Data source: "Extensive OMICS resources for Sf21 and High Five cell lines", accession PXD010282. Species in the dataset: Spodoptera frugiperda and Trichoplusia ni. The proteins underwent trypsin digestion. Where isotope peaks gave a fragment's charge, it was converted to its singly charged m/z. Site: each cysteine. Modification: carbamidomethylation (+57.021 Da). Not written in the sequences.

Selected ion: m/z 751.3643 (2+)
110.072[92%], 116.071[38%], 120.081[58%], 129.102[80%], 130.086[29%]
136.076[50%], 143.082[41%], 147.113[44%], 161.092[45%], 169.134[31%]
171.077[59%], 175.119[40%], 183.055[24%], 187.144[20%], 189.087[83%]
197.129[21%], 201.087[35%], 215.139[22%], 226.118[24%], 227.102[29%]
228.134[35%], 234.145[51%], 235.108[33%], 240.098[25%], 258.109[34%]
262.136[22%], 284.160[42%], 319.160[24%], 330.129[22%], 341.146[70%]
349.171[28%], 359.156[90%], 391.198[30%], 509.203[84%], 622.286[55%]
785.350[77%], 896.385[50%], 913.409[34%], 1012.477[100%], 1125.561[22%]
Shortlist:
1) STSTIVQYLCDSK (99%)
Modified residues: only the fixed ones
Elemental formula: C63H104N16O24S
Calculated monoisotopic mass: 1500.7130 Da
Residues whose order the peaks leave open: S1-T2, S3-T4
Annotation:
- y8, 1012.477
- b4-H2O, 359.156
- y4, 509.203
- b2, 189.087
- y1-H2O, 129.102
- y6, 785.350
- b2-H2O, 171.077
- y5, 622.286
- y2, 234.145
- y7-NH3, 896.385
- Y immonium, 136.076
- a2, 161.092
- y1, 147.113
- internal VQ, 228.134
- b3-H2O, 258.109
- y7, 913.409
- internal VQY, 391.198
- y1-NH3, 130.086
- y3, 349.171
- y9, 1125.561
- internal TI, 215.139
- internal TI-H2O, 197.129
- internal TI-CO, 187.144